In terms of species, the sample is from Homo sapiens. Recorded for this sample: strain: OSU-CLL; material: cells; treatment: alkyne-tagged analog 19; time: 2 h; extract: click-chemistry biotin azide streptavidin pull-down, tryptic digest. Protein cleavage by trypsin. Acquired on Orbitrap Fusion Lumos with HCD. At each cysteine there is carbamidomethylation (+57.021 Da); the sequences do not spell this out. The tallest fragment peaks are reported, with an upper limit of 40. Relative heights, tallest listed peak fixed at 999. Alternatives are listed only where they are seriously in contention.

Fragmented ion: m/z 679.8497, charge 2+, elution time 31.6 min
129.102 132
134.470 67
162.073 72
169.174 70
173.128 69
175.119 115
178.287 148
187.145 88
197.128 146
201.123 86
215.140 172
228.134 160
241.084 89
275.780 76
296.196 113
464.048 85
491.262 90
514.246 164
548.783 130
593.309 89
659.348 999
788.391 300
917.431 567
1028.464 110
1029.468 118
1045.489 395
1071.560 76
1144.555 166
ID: LTVQEEPATTNR (confidence 0.99)
Modifications: none
Calculated monoisotopic mass: 1357.6838 Da
Intensity explained: 79%
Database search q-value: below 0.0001
Species: Homo sapiens
Precursor neutral mass: 1357.685 Da
Annotated peaks: 173.128: int TV-CO | 175.119: y1 | 187.145: a2 | 197.128: b2-H2O | 201.123: int TV | 215.140: b2 | 228.134: int VQ | 296.196: b3-H2O | 491.262: y4 | 514.246: y9-H2O(2+) | 659.348: y6 | 788.391: y7 | 917.431: y8 | 1028.464: y9-NH3 | 1029.468: y9-NH3 iso1 | 1045.489: y9 | 1144.555: y10